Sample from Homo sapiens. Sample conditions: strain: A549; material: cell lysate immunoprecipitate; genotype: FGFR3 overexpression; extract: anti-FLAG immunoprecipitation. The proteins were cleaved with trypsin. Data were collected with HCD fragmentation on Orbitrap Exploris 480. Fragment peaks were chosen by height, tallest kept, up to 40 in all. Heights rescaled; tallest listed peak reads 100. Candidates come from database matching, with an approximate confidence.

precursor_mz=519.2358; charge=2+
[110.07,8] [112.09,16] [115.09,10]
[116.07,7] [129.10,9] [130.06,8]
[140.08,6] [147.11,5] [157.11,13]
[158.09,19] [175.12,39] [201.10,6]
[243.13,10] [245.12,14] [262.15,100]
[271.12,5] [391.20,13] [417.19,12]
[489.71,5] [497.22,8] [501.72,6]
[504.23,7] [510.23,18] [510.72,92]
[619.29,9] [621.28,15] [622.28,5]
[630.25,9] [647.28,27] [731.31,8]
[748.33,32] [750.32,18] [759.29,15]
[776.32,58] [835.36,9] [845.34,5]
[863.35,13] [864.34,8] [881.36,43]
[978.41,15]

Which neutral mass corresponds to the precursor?
With 1.00728 as the proton mass, (m/z − 1.00728) × 2 = 1036.457 Da.

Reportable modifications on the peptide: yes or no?
None to report.

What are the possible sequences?
RMETEESR, firm

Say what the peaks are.
112.09 imm(R-NH3) | 157.11 y1-H2O | 158.09 y1-NH3 | 175.12 y1 | 245.12 y2-NH3 | 262.15 y2 | 271.12 b2-NH3 | 391.20 y3 | 417.19 b3 | 510.23 p-H2O 2+ | 510.72 p-NH3 2+ | 619.29 a5 | 621.28 y5 | 630.25 b5-NH3 | 647.28 b5 | 748.33 a6 | 750.32 y6 | 759.29 b6-NH3 | 776.32 b6 | 835.36 a7 | 845.34 b7-H2O | 863.35 b7 | 864.34 y7-NH3 | 881.36 y7

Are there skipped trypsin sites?
The peptide has 1, after R1.

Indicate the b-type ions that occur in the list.
b3, b5, b6 and b7.

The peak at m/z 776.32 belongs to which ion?
You are looking at b6 at m/z 776.32, which corresponds to the first 6 residues (RMETEE), charge 1+.